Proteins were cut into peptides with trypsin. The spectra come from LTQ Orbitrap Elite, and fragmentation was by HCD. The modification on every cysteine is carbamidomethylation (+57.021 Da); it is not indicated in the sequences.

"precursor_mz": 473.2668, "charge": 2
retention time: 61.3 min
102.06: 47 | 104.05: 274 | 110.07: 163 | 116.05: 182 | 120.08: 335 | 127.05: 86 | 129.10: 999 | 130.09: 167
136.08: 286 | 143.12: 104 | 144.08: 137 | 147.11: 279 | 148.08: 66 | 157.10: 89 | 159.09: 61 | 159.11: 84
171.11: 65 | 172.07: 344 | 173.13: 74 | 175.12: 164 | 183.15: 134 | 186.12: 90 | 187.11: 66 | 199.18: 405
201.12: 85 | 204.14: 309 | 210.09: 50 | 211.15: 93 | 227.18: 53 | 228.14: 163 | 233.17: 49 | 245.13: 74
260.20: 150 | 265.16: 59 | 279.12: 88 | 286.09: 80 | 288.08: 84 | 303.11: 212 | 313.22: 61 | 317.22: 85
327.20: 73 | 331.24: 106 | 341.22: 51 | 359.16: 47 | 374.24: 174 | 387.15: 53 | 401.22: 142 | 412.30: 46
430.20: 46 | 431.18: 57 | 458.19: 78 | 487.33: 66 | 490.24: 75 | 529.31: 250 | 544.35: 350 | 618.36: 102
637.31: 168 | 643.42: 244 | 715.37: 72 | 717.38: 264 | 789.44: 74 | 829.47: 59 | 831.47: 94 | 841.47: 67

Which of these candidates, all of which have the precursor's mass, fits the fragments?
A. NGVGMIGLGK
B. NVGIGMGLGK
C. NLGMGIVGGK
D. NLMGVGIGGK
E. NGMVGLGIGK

Candidate E, NGMVGLGIGK. Match counts for b and y ions: 8 for A, 5 for B, 4 for C, 5 for D and 10 for E.

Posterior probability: 0.99
Interpreted peaks: M immonium 104.05, y1-H2O 129.10, y1-NH3 130.09, a2 144.08, y1 147.11, b2 172.07, y2-H2O 186.12, y2-NH3 187.11, y2 204.14, int. GLG 228.14, b3-NH3 286.09, b3 303.11, y3 317.22, int. VGLG 327.20, int. GLGI 341.22, y4 374.24, y5 487.33, y6 544.35, y7 643.42, y9 831.47